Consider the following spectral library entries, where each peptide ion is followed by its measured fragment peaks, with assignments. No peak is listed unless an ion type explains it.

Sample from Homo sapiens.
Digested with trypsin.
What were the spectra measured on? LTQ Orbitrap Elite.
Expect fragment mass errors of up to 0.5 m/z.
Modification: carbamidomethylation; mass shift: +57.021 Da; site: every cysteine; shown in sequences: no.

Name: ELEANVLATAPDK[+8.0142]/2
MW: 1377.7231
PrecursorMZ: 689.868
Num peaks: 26
354.1 90 b3-H2O
367.1 654 y3
368.1 111 y3 M+1
425.1 79 b4-H2O
438.2 683 y4
439.2 133 y4 M+1
539.2 650 y5
610.3 784 y6
611.3 269 y6 M+1
638.3 990 b6-H2O
639.3 465 b6-H2O M+1
681.0 983 prec-H2O++
723.4 999 y7
724.4 442 y7 M+1
769.3 130 b7
822.5 442 y8
823.4 202 y8 M+1
936.5 403 y9
937.5 177 y9 M+1
941.4 277 b9
994.5 159 b10-H2O
1007.5 271 y10
1008.5 196 y10 M+1
1012.5 150 b10
1136.6 255 y11
1137.8 127 y11 M+1
How sure: firm

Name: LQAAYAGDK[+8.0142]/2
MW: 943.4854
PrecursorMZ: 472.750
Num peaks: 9
225.0 26 b2-NH3
242.1 107 b2
313.1 31 b3
463.6 999 prec-H2O++
544.3 50 y5-NH3
632.3 51 y6
703.3 252 y7
704.3 76 y7 M+1
814.4 20 y8-NH3
How sure: good

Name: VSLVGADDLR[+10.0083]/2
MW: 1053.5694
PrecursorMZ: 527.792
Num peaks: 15
185.0 44 y1
282.1 116 b3-H2O
298.1 70 y2
300.1 82 b3 or y5++
371.2 93 a4
399.2 159 b4
434.7 140 y8++
509.2 305 b6-H2O
518.6 999 prec-H2O++
599.3 63 y5
656.3 431 y6
657.5 86 y6 M+1
755.4 145 y7
756.5 35 y7 M+1
868.4 53 y8
How sure: firm